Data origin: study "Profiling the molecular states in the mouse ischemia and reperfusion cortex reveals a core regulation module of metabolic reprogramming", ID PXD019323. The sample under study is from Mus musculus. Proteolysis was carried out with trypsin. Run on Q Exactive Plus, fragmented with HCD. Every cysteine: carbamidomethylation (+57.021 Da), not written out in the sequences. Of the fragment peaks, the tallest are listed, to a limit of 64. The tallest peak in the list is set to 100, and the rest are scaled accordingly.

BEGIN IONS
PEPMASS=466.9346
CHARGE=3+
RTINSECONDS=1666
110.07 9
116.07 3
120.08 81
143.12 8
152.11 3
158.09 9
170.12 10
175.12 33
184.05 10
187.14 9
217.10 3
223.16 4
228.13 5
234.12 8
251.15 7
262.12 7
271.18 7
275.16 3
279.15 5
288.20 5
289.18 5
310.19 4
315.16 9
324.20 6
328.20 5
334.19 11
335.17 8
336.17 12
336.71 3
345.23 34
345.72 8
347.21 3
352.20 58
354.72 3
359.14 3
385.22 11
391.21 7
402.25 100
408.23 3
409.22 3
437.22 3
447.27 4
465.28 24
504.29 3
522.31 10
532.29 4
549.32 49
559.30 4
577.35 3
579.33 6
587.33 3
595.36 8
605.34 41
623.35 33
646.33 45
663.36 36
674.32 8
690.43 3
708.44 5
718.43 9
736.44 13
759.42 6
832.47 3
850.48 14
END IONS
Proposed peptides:
1. K(+86.04)HLGTLNFGGIR | 0.90
Chemical formula: C63H103N19O17
Precursor error: +2.9 ppm
Explained intensity: 85%
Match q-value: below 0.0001
Source protein: V-type proton ATPase 116 kDa subunit a 1 (Atp6v0a1, Q9Z1G4)
Residues: 674-685
Taxon: Mus musculus
Residues the ladder does not order: K1-H2
Interpreted peaks:
- 175.12: y1
- 288.20: y2
- 345.23: y3
- 402.25: y4
- 549.32: y5
- 275.16: y5^2
- 663.36: y6
- 352.20: b2
- 465.28: b3
- 522.31: b4
- 623.35: b5
- 736.44: b6
- 850.48: b7
- 158.09: y1-NH3
- 271.18: y2-NH3
- 328.20: y3-NH3
- 385.22: y4-NH3
- 532.29: y5-NH3
- 646.33: y6-NH3
- 759.42: y7-NH3
- 334.19: b2-H2O
- 335.17: b2-NH3
- 447.27: b3-H2O
- 504.29: b4-H2O
- 605.34: b5-H2O
- 718.43: b6-H2O
- 832.47: b7-H2O
- 187.14: a1
- 324.20: a2
- 595.36: a5
- 708.44: a6
- 223.16: int HL-CO
- 228.13: int LN
- 234.12: int NF-CO
- 251.15: int HL
- 262.12: int NF
- 409.22: int HLGT
- 110.07: immonium H
- 120.08: immonium F